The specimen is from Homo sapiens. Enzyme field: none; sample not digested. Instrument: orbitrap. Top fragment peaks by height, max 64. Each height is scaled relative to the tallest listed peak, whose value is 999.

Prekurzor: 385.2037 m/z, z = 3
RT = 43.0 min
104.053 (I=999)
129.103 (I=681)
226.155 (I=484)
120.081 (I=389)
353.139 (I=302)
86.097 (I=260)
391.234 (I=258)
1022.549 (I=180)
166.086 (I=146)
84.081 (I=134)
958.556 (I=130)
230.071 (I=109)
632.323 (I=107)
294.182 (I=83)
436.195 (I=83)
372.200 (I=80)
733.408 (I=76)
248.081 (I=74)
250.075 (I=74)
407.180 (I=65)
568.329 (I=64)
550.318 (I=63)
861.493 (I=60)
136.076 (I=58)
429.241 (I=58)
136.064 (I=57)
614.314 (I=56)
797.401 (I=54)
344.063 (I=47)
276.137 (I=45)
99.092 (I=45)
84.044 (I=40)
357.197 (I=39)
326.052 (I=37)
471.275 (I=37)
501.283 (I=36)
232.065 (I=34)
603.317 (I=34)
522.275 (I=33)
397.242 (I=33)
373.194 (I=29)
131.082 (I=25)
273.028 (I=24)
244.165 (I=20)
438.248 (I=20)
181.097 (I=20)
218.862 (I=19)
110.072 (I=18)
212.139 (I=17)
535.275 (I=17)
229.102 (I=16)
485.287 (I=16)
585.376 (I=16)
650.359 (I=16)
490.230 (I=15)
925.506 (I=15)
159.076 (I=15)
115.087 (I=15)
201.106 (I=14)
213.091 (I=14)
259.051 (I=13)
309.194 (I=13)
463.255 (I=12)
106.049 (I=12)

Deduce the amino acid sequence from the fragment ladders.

Charge 3+ and m/z 385.2037 put the neutral mass of the precursor at 1152.589 Da.

y series | from C-terminus | start H2O + H+ (19.018):
y1 166.086: +147.068 = F
y2 294.182: +128.096 = K
y3 391.234: +97.052 = P
y4 522.275: +131.041 = M
y5 650.359: +128.084 = K
y6 797.401: +147.042 = M(+15.99)
y7 925.506: +128.105 = K
y8 1022.549: +97.043 = P
What is left from the last y ion to MH+: 131.05 = M

b series, N-terminal end first, starting from the mass of a proton (1.007):
b2 229.102: +228.095 = perhaps D + L/I, or E + V, or M + P, or N + N (order unknown)
b3 357.197: +128.095 = K
b5 632.323: +275.126 = perhaps F + Q, or K + M(+15.99) (order unknown)

Sequence matched: MPKM[Oxidation]KMPKF (theoretical mass 1152.586 Da).

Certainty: firm
Peak assignments: 166.086 = y1, 294.182 = y2, 391.234 = y3, 522.275 = y4, 650.359 = y5, 797.401 = y6, 925.506 = y7, 463.255 = y7^2, 1022.549 = y8, 229.102 = b2, 357.197 = b3, 632.323 = b5, 733.408 = y6-CH4SO, 958.556 = y8-CH4SO, 568.329 = b5-CH4SO, 614.314 = b5-H2O, 201.106 = a2, 373.194 = PKM[Oxidation] internal, 407.180 = M[Oxidation]KM internal, 501.283 = PKM[Oxidation]K internal, 535.275 = KM[Oxidation]KM internal, 84.081 = immonium K-NH3, 104.053 = immonium M, 120.081 = immonium F